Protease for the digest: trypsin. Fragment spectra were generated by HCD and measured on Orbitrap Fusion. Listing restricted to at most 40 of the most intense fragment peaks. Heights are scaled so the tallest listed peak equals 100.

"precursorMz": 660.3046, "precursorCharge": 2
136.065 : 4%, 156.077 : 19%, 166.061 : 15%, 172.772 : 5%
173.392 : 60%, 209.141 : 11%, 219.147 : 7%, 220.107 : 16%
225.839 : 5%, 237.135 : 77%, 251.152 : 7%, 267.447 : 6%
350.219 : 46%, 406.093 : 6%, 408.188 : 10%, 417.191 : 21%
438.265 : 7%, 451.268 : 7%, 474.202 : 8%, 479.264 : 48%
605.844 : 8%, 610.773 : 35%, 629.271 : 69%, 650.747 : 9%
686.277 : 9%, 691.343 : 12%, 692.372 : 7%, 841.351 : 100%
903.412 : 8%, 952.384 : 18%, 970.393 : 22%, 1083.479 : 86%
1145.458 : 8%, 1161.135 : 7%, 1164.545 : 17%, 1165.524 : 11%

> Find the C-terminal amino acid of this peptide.
Histidine, written H.

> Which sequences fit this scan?
VHLEPDPDGGFH - 0.99

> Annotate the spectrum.
841.351 -> y8, 1083.479 -> y10, 237.135 -> b2, 629.271 -> y6, 479.264 -> b4, 350.219 -> b3, 610.773 -> y11++, 970.393 -> y9, 417.191 -> y4, 156.077 -> y1, 952.384 -> y9-H2O, 1164.545 -> b11, 691.343 -> b6, 209.141 -> a2, 474.202 -> internal-PDGGF, 251.152 -> internal-HL, 451.268 -> a4

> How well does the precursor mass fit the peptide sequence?
The m/z calculates to 660.3044, so the error is +0.3 ppm.

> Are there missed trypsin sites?
No missed cleavages.

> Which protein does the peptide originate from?
Peroxiredoxin OsmC (osmC, A0A0D8FQ95), residues 85 to 96.

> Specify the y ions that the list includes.
y1, y4, y6, y8, y9, y10 and y11.